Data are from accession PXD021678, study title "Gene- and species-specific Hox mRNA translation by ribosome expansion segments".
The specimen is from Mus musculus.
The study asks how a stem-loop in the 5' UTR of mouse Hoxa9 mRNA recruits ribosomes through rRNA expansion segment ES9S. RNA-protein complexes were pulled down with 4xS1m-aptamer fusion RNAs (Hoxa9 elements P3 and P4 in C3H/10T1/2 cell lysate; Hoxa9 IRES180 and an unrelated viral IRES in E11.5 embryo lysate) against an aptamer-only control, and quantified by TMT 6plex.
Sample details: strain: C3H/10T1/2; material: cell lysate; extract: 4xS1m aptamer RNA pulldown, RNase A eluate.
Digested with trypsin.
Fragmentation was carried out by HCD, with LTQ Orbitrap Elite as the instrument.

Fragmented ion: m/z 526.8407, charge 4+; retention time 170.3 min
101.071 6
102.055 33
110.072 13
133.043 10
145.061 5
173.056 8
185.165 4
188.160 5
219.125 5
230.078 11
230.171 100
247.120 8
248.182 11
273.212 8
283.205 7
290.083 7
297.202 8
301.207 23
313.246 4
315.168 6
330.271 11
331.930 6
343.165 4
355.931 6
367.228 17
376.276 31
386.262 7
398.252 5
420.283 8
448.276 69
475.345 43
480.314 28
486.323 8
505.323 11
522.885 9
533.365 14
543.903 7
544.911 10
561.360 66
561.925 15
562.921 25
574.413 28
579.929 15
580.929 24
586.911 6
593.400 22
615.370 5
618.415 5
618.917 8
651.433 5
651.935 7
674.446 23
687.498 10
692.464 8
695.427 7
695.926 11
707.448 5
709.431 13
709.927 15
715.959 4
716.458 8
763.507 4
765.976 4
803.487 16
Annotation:
376.28 y1 +K(tmt)
475.35 y2 +V
574.41 y3 +V
687.50 y4 +I
522.89 y5^2+ +K(tmt)
586.91 y6^2+ +Q
651.43 y7^2+ +E
715.96 y8^2+ +E
301.21 b1 +(tmt)-A
448.28 b2 +F
561.36 b3 +L
674.45 b4 +I
803.49 b5 +E
709.43 b8^2+ +EQK(tmt)
765.98 b9^2+ +I
707.45 y8-NH3^2+
273.21 a1
420.28 a2
533.37 a3
486.32 internal QK(tmt)
615.37 internal EQK(tmt)
101.07 Q immonium
102.06 E immonium
230.17 tag ion
651.94 y7^2+ 13C
709.93 b8^2+ 13C
Top hit: (tmt)-AFLIEEQK(tmt)IVVK(tmt) (high, 99%)
PTMs: a TMT 6/10/11-plex tag on the N-terminus, a TMT 6/10/11-plex tag on K8 and a TMT 6/10/11-plex tag on K12; Molecular formula: C91[13C]12H173N18[15N]3O24; Matched intensity: 60%; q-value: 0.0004; Residues whose order the peaks leave open: none